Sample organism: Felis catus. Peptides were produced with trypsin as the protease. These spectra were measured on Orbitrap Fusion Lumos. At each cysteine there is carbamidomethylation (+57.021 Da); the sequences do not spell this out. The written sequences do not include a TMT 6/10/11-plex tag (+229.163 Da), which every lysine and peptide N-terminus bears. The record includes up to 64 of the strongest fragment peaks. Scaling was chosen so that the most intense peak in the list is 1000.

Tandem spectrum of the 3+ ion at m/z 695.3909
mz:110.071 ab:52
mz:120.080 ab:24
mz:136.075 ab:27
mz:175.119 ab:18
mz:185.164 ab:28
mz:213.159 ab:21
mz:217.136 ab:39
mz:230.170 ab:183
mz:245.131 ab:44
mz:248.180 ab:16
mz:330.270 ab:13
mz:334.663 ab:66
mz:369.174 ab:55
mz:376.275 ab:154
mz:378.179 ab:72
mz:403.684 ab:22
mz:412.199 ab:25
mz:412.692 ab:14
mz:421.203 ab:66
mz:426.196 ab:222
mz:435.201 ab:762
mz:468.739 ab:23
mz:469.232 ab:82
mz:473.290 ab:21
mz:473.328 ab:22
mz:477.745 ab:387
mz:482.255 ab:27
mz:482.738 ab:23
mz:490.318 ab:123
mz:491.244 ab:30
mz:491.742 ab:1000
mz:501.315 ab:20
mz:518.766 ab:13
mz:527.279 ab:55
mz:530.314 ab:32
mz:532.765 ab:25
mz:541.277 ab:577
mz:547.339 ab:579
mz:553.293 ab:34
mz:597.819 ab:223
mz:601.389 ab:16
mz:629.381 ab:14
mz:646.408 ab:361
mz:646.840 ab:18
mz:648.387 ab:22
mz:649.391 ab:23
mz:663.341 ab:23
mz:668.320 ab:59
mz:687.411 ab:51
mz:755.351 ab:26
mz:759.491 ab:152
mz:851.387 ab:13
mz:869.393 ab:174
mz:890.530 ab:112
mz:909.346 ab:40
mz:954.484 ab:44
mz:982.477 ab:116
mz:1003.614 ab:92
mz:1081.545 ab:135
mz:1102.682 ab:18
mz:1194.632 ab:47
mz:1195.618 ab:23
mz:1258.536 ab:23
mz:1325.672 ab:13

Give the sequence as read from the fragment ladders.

The precursor appears at m/z 695.3909 with charge 3+; its neutral mass is 2083.151 Da.

y fragments, read from the C-terminus, starting with one water and one proton (19.018):
y1 376.275: +357.257 = K(+229.16)
y2 490.318: +114.043 = N
y3 547.339: +57.021 = G
y4 646.408: +99.069 = V
y5 759.491: +113.083 = L/I
y6 890.530: +131.039 = M
y7 1003.614: +113.084 = L/I
y8 1102.682: +99.068 = V
Last y ion to MH+: 981.48 = an unassigned stretch

b fragments, read from the N-terminus, starting with one proton (1.007):
b2 482.255: +481.248 = a gap that could be D + H, after taking off the terminal +229.16
b3 553.293: +71.038 = A
b4 668.320: +115.027 = D
b5 755.351: +87.031 = S
b6 869.393: +114.042 = N
b7 982.477: +113.084 = L/I
b8 1081.545: +99.068 = V
b9 1194.632: +113.087 = L/I
b10 1325.672: +131.040 = M

Together the steps give (481.248 Da)ADSNLVLMLVGNK, with each open stretch written as its mass. I and L are not distinguished.

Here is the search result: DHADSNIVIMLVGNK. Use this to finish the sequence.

[+229.1629]-DH weighs 481.249, for the gap of 481.248.
Its calculated mass is 2083.150 Da, and the precursor gives 2083.151.

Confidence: confident
Annotated peaks: 491.742 b7++; 435.201 b6++; 547.339 y3; 541.277 b8++; 646.408 y4; 597.819 b9++; 426.196 b6-H2O++; 230.170 whole tag; 869.393 b6; 376.275 y1; 759.491 y5; 1081.545 b8; 490.318 y2; 982.477 b7; 890.530 y6; 1003.614 y7; 378.179 b5++; 334.663 b4++; 668.320 b4; 369.174 b5-H2O++; 110.071 immonium H; 1194.632 b9; 954.484 a7; 245.131 IM internal; 217.136 IM-CO internal; 553.293 b3; 530.314 y3-NH3; 185.164 IV-CO internal; 482.255 b2; 755.351 b5; 532.765 b8-NH3++; 663.341 b10++; 482.738 b7-H2O++; 213.159 IV internal; 473.290 y2-NH3; 1102.682 y8; 629.381 y4-NH3; 1325.672 b10; 851.387 b6-H2O